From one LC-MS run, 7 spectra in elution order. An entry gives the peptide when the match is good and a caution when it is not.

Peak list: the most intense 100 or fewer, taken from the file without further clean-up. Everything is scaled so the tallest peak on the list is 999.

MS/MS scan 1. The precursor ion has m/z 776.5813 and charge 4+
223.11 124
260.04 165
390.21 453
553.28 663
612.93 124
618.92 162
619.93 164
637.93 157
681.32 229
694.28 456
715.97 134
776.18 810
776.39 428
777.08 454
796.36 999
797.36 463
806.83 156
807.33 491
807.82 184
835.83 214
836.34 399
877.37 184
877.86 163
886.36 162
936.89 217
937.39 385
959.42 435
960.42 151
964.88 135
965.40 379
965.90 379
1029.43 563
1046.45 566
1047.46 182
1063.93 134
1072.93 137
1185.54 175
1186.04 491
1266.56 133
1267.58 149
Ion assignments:
y3	390.21
y4	553.28
y5	681.32
y6	796.36
y7	959.42
y8	1046.45
b12 2+	694.28
b14 2+	807.33
b15 2+	835.83
b16 2+	886.36
b17 2+	936.89
b18 2+	965.40
b19 2+	1029.43
b20 2+	1072.93
b16-NH3 2+	877.86
b20-H2O 2+	1063.93
y6 13C	797.36
b14 2+ 13C	807.82
b17 2+ 13C	937.39
b18 2+ 13C	965.90
y8 13C	1047.46
Shortlist:
1) C(+57.02)DN(+0.98)C(+57.02)RRPGGEPSPEGTTGQSYN(+0.98)QYSQR: more likely than not
2) C(+57.02)DN(+0.98)C(+57.02)RRPGGEPSPEGTTGQSYNQ(+0.98)YSQR: less likely

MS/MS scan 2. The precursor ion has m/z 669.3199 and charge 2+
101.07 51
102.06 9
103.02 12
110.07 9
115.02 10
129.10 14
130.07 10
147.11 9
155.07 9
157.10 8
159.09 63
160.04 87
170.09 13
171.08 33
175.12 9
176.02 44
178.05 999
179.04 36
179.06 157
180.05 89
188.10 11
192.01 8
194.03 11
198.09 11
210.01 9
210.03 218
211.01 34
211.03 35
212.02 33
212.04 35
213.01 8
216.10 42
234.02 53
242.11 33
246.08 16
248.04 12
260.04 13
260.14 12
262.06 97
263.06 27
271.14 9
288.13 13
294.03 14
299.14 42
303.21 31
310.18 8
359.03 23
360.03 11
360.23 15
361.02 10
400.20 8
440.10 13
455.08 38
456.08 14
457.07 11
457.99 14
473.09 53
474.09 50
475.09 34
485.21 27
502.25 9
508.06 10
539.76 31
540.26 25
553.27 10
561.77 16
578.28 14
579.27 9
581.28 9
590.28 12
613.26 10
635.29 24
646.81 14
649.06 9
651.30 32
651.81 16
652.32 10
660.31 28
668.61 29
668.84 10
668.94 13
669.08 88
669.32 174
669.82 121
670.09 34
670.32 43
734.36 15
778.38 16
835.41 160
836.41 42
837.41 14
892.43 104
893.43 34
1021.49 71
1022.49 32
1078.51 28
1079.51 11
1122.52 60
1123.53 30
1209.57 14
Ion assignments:
y1	147.11
y2	303.21
y4	578.28
y6	778.38
y7	835.41
y8	1021.49
y9	1122.52
y9 2+	561.77
y10	1209.57
b2	216.10
y1-H2O	129.10
y8-H2O 2+	502.25
y9-NH3 2+	553.27
b2-H2O	198.09
b3-H2O	299.14
b4-H2O	485.21
a1	101.07
a2	188.10
precursor-H2O 2+	660.31
precursor 2+	669.32
immonium W	159.09
precursor 2+ 13C	669.82
y7 13C	836.41
y8 13C	1022.49
y9 13C	1123.53
Shortlist:
1) (+57.02)-ASTWGTVC(+57.02)DRK: more likely than not

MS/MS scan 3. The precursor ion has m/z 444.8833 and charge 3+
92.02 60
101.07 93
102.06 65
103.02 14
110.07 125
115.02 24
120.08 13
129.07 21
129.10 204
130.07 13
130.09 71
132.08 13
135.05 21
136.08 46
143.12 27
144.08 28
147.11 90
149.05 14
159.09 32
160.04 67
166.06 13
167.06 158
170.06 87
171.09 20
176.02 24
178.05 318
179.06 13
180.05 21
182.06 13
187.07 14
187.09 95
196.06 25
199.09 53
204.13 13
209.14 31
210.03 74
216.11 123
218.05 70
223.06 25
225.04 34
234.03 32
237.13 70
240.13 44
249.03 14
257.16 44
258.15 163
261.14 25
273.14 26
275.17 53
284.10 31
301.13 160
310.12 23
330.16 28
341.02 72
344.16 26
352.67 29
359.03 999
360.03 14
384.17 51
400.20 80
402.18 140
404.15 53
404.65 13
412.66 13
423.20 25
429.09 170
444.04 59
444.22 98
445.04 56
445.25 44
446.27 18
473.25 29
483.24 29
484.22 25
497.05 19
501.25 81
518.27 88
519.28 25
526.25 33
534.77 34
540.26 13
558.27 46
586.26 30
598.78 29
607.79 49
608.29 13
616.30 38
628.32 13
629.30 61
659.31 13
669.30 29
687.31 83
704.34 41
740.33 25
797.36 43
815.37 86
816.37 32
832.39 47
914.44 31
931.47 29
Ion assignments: none
Shortlist: no confident match

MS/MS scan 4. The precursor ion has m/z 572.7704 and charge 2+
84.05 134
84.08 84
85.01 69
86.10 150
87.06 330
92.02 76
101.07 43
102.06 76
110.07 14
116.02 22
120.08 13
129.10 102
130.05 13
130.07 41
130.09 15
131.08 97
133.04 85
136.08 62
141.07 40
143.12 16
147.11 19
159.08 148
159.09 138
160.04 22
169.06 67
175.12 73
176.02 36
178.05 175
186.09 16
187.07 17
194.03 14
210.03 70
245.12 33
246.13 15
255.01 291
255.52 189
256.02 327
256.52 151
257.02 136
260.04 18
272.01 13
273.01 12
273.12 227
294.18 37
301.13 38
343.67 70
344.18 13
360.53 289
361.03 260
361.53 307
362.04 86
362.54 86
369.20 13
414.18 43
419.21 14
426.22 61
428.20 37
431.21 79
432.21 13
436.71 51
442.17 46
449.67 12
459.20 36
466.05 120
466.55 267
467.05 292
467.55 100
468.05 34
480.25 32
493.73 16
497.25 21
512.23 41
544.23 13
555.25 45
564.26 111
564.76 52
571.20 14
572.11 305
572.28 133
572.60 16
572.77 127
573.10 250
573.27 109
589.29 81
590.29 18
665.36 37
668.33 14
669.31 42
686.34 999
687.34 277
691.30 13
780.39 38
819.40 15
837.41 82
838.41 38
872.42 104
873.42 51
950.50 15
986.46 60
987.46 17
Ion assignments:
y1	175.12
y2	369.20
y3	426.22
y4	589.29
y5	686.34
y5 2+	343.67
y6	872.42
y6 2+	436.71
y7	986.46
y7 2+	493.73
b2	159.08
b3	273.12
b4	459.20
y5-NH3	669.31
y6-NH3 2+	428.20
b2-H2O	141.07
b4-NH3	442.17
a2	131.08
a3	245.12
a4	431.21
precursor-NH3 2+	564.26
precursor 2+	572.77
internal-PYGH(+57.02)	512.23
immonium N	87.06
immonium H	110.07
immonium Y	136.08
immonium W	159.09
y5 2+ 13C	344.18
a4 13C	432.21
precursor-NH3 2+ 13C	564.76
precursor 2+ 13C	573.27
y4 13C	590.29
y5 13C	687.34
y6 13C	873.42
y7 13C	987.46
Shortlist:
1) SANWPYGH(+57.02)R: highly likely

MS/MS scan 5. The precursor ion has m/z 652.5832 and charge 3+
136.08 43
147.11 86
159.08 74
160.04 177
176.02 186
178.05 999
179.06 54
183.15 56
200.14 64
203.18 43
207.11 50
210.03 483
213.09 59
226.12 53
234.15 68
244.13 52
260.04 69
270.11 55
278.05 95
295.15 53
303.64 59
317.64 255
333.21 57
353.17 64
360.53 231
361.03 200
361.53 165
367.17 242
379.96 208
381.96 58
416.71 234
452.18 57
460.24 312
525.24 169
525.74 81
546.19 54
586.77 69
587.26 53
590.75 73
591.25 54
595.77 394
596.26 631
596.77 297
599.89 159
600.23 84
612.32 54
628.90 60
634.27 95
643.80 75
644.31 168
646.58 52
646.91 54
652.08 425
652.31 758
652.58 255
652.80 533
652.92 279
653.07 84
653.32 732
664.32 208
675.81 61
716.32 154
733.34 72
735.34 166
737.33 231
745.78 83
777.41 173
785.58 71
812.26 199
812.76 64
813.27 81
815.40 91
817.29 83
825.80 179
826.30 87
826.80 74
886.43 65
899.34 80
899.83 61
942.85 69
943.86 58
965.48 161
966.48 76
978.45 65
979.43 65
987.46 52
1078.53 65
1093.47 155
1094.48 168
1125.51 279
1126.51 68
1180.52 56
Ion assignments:
y1	147.11
y2	234.15
y3	333.21
y6 2+	353.17
y12 2+	745.78
y13 2+	825.80
y14 2+	899.34
y14 3+	599.89
y15 2+	942.85
y15 3+	628.90
b2	159.08
y13-NH3 2+	817.29
precursor-H2O 3+	646.58
precursor-NH3 3+	646.91
precursor 3+	652.58
y14 3+ 13C	600.23
precursor 3+ 13C	652.92
y13 2+ 13C	826.30
y13 2+ 13C2	826.80
y14 2+ 13C	899.83
Shortlist:
1) ASFC(+57.02)LEDTEC(+57.02)QEDVSK, carrying a calcium ion in place of two protons (+37.947 Da) at an undetermined site: about even

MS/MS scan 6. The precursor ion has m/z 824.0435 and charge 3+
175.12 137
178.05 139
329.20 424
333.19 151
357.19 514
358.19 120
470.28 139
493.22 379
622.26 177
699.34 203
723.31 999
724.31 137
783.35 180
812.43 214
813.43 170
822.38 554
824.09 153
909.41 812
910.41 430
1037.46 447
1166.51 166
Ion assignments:
y1	175.12
y3	333.19
y4	493.22
y5	622.26
y6	723.31
y7	822.38
y8	909.41
y9	1037.46
y10	1166.51
b2	357.19
b3	470.28
b5	699.34
b6	812.43
a2	329.20
y6 13C	724.31
y8 13C	910.41
Shortlist:
1) (+57.02)-IWLDNLSC(+57.02)SGTEQSVTEC(+57.02)ASR: more likely than not

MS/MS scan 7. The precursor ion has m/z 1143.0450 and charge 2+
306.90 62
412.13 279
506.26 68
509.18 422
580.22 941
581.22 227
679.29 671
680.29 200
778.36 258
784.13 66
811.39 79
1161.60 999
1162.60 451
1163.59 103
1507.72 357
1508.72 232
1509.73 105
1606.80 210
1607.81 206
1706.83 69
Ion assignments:
y5	506.26
y8	811.39
y12	1161.60
y15	1507.72
y16	1606.80
b5	412.13
b6	509.18
b7	580.22
b8	679.29
b9	778.36
b7 13C	581.22
b8 13C	680.29
y12 13C	1162.60
y15 13C	1508.72
y15 13C2	1509.73
y16 13C	1607.81
Shortlist:
1) C(+39.99)PGGGPAVVSC(+57.02)VPGPVYAASSGQK: less likely

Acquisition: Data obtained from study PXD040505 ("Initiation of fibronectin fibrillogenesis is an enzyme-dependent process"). Sampled organism(s): Homo sapiens. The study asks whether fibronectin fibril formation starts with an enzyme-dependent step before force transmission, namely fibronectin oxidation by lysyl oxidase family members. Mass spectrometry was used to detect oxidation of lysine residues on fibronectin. Proteins reduced with DTT, alkylated with iodoacetamide, trypsin digested in solution or in gel; C18 desalting; reverse-phase nanoLC on a Reprosil capillary; Q Exactive Plus or HF, positive mode, top 10 or top 18 HCD; MaxQuant or Andromeda search with lysine oxidation as a variable modification. The proteins underwent trypsin digestion. The fragmentation method was HCD.